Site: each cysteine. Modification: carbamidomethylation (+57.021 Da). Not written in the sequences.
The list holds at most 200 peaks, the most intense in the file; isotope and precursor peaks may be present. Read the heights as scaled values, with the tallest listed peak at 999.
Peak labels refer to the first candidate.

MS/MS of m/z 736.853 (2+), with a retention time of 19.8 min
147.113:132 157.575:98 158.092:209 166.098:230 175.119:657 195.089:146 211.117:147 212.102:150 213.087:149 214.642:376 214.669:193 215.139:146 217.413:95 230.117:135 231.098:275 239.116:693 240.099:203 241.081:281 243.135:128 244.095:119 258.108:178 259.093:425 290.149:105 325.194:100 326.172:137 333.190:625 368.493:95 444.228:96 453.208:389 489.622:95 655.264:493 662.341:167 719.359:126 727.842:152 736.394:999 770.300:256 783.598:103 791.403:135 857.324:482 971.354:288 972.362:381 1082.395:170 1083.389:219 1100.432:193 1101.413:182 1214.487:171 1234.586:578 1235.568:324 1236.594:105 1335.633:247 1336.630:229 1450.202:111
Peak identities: y1 +R = 175.119, y3 +TG = 333.190, y6 +LTD = 662.341, y7 +E = 791.403, y12 = 1234.586, y13 +T = 1335.633, b2 +HT = 239.116, y1-NH3 = 158.092, a2 = 211.117, prec-H2O^2 = 727.842, y13 13C = 1336.630
Peptide matches:
- HTGGTEVELTDTGR | 0.90
Mods: none
Theoretical neutral mass: 1471.6903 Da
Intensity explained: 30%
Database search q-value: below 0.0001
Protein match: Acid phosphatase (gpm2, Q6MWZ7)
Residues: 24-37
Another precursor seems to contribute: QEIENSDSDYDR (2+, m/z 735.80): b2 = 258.108, y3 = 453.208, y5 = 655.264, y6 = 770.300, y7 = 857.324

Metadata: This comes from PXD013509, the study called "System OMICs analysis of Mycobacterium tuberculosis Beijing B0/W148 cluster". The sample under study is from Mycobacterium tuberculosis. The digest was prepared with trypsin. Spectrometer: Q Exactive.